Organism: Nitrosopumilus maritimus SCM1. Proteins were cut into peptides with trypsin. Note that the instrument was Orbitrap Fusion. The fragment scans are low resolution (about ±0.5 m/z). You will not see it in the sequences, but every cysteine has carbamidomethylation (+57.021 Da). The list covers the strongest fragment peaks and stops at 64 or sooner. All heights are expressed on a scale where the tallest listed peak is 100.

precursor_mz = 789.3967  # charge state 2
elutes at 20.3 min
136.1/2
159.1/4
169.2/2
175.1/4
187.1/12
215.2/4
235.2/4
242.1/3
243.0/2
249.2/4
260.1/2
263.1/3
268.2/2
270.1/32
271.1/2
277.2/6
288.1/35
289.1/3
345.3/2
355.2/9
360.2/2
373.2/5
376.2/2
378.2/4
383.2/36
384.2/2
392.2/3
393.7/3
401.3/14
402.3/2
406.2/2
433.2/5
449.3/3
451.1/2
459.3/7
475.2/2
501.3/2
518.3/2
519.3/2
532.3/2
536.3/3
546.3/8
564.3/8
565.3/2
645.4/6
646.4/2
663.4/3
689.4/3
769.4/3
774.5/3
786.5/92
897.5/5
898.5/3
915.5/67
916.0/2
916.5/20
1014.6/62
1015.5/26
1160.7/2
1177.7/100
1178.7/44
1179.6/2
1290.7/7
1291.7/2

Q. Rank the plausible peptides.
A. DATIYVEPTENAVR - high, 99%

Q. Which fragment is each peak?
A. immonium Y 136.1, a2 159.1, b2-H2O 169.2, y1 175.1, b2 187.1, a3 260.1, b3-H2O 270.1, b3 288.1, y3 345.3, a4 373.2, b4-H2O 383.2, y7(2+) 393.7, b4 401.3, b4 13C 402.3, y4 459.3, a5 536.3, b5-H2O 546.3, b5 564.3, b5 13C 565.3, b6-H2O 645.4, b6 663.4, y6 689.4, y7-NH3 769.4, b7-H2O 774.5, y7 786.5, y8-H2O 897.5, y8 915.5, y9 1014.6, y9 13C 1015.5, y10 1177.7, y10 13C 1178.7, y11 1290.7, y11 13C 1291.7

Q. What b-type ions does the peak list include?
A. b2, b3, b4, b5 and b6.

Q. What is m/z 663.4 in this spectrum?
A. You are looking at b6 at m/z 663.4, which corresponds to the first 6 residues (DATIYV), charge 1+.

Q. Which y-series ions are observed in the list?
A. y1, y3, y4, y6, y7, y8, y9, y10 and y11.